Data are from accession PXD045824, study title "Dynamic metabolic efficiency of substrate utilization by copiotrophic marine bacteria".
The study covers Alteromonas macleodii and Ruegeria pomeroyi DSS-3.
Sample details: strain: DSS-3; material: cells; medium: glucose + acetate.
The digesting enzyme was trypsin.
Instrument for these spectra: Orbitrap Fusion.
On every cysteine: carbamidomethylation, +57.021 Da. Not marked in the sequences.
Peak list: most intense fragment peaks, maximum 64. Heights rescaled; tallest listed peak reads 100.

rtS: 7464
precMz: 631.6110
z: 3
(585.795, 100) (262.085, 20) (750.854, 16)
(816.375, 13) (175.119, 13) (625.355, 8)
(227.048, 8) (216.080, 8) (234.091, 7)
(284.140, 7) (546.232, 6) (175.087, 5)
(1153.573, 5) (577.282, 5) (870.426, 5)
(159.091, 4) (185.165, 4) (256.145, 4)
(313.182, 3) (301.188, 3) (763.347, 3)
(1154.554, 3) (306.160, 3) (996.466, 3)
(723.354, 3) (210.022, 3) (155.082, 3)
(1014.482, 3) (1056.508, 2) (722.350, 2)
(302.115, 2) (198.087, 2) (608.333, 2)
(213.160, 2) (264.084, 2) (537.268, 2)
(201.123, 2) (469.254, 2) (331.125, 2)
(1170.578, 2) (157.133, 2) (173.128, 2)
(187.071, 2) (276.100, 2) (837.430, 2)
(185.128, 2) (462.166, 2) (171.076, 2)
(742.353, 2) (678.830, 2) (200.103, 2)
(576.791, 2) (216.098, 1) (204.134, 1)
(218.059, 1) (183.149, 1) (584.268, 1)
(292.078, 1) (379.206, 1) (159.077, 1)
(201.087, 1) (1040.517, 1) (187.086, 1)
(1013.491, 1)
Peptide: TCMGSADPWFDFFRR, very strong
PTMs: only the fixed ones; Elemental formula: C85H117N23O23S2; Theoretical neutral mass: 1891.8134 Da; Error: -1.2 ppm; Intensity explained: 74%; Cleavages seen: 8 of 14; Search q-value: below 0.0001; Stretches of unproven order: T1-C2, A6-D7, W9-D11, F12-R14
Assignments:
| m/z | ion |
|---|---|
| 585.80 | y8 2+ |
| 262.09 | b2 |
| 750.85 | y12 2+ |
| 816.38 | y13 2+ |
| 175.12 | y1 |
| 625.36 | y4 |
| 234.09 | a2 |
| 284.14 | int(PW) |
| 546.23 | int(DPWF) |
| 577.28 | y8-NH3 2+ |
| 870.43 | y6-NH3 |
| 159.09 | immonium W |
| 256.15 | int(PW-CO) |
| 313.18 | y4 2+ |
| 723.35 | y5-NH3 |
| 1056.51 | y7-NH3 |
| 722.35 | y11 2+ |
| 198.09 | int(GSA-H2O) |
| 608.33 | y4-NH3 |
| 264.08 | int(CM-CO) |
| 537.27 | y7 2+ |
| 331.13 | int(GSAD) |
| 1170.58 | y8 |
| 187.07 | int(AD) |
| 276.10 | int(MGS) |
| 678.83 | y10 2+ |
| 576.79 | y8-H2O 2+ |
| 216.10 | int(GSA) |
| 292.08 | int(CM) |
| 159.08 | int(SA) |